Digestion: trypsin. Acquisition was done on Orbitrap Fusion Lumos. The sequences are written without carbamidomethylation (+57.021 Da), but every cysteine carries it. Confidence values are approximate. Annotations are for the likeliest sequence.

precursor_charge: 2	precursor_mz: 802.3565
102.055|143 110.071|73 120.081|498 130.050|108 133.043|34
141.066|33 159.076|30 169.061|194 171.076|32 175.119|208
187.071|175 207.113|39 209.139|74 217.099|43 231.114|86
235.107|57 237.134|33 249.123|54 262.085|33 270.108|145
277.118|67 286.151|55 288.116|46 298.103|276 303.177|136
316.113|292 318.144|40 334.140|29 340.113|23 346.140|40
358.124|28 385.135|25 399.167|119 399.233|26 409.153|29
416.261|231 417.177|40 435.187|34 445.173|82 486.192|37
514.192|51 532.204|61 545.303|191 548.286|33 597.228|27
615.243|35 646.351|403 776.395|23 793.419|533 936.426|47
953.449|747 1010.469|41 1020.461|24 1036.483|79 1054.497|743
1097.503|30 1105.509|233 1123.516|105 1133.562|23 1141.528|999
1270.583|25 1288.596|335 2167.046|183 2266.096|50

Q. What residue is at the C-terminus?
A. R, that is, arginine.

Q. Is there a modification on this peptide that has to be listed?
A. No, none.

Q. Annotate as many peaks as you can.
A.
m/z 175.119: y1
m/z 303.177: y2
m/z 416.261: y3
m/z 545.303: y4
m/z 646.351: y5
m/z 793.419: y6
m/z 953.449: y7
m/z 1054.497: y8
m/z 1141.528: y9
m/z 1288.596: y10
m/z 187.071: b2
m/z 316.113: b3
m/z 286.151: y2-17
m/z 399.233: y3-17
m/z 776.395: y6-17
m/z 936.426: y7-17
m/z 1036.483: y8-18
m/z 1123.516: y9-18
m/z 1270.583: y10-18
m/z 169.061: b2-18
m/z 298.103: b3-18
m/z 445.173: b4-18
m/z 532.204: b5-18
m/z 102.055: a1
m/z 159.076: a2
m/z 288.116: a3
m/z 207.113: internal FS-28
m/z 217.099: internal FS-18
m/z 231.114: internal FT-18
m/z 235.107: internal FS
m/z 249.123: internal FT
m/z 262.085: internal TC
m/z 277.118: internal EF
m/z 334.140: internal GEF
m/z 409.153: internal TCF
m/z 120.081: immonium F
m/z 133.043: immonium C(cam)

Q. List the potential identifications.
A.
1. EGEFSTCFTELQR (near certain)

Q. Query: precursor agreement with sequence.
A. Against the calculated m/z of 802.3565, the error is 0.0 ppm.